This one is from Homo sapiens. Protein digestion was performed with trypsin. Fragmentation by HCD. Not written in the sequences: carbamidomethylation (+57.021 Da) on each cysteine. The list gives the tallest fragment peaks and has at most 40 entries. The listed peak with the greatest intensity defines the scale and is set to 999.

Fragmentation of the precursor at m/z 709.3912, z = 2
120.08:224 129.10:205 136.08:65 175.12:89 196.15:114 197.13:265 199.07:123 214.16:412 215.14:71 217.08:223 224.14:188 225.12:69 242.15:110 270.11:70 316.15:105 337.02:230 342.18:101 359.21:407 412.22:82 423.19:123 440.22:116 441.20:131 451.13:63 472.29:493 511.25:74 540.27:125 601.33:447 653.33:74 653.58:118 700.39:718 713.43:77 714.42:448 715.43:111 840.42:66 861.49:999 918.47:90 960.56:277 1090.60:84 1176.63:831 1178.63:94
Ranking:
* QLSEVFIQ[+0.9840]LPSR | very strong, 99%
Modified residues: deamidation on Q8 | Mass error: +4.6 ppm | Matched intensity: 76% | Measured neutral mass: 1416.768 Da
Matched peaks: {"F immonium": 120.08, "y(1)": 175.12, "internal SE-H2O": 199.07, "a(2)": 214.16, "internal SE": 217.08, "b(2)-H2O": 224.14, "b(2)-NH3": 225.12, "b(2)": 242.15, "internal SEV": 316.15, "y(3)-NH3": 342.18, "y(3)": 359.21, "b(4)-H2O": 440.22, "b(4)-NH3": 441.20, "y(4)": 472.29, "b(5)-NH3": 540.27, "y(5)": 601.33, "precursor-H2O++": 700.39, "y(6)": 714.42, "y(7)": 861.49, "y(8)": 960.56, "y(10)": 1176.63}